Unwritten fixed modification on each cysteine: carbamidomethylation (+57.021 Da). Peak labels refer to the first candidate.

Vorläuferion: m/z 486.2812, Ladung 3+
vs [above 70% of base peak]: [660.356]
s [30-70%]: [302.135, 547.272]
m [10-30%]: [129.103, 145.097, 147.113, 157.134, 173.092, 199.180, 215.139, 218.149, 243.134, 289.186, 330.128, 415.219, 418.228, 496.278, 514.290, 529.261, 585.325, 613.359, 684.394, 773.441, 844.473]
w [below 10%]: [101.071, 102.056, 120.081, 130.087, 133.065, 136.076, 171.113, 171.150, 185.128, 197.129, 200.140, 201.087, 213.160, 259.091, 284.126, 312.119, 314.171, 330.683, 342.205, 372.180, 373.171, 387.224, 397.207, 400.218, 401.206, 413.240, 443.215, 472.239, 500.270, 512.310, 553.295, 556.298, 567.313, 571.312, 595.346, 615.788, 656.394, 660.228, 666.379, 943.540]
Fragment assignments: 102.056: imm(E), 129.103: y1-H2O+, 130.087: y1-NH3+, 145.097: y3++, 147.113: y1+, 157.134: int AI-CO, 171.113: int VA, 173.092: b2+, 185.128: int AI, 200.140: y2-H2O+, 201.087: int AE, 213.160: int IV, 215.139: int EI-CO, 218.149: y2+, 243.134: int EI, 259.091: int EE, 284.126: b3-H2O+, 289.186: y3+, 302.135: b3+, 312.119: int EEA-H2O, 314.171: int AEI, 330.128: int EEA, 330.683: y6++, 342.205: int EIV, 387.224: y7++, 397.207: b4-H2O+, 400.218: y4-H2O+, 401.206: y4-NH3+, 413.240: int AEIV, 415.219: b4+, 418.228: y4+, 443.215: int IEEA, 496.278: b5-H2O+, 514.290: b5+, 529.261: y5-H2O+, 547.272: y5+, 595.346: b6-H2O+, 613.359: b6+, 656.394: a7+, 660.356: y6+, 666.379: b7-H2O+, 684.394: b7+, 773.441: y7+, 844.473: y8+, 943.540: y9+
Interpretation: TAEIVVAIIEEAAK [99%]
Modifications: none
Molecular formula: C65H113N15O22
Bonds covered: 12 of 13
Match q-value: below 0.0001
Neutral mass: 1455.822 Da

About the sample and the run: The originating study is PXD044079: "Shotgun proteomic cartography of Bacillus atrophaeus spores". Material from Bacillus atrophaeus ATCC 9372 was analysed. The sample: strain: ATCC 9372; material: spores; extract: SDS-PAGE single band, trypsin digest. Digestion of the proteins employed trypsin. The instrument in this experiment was Q Exactive HF.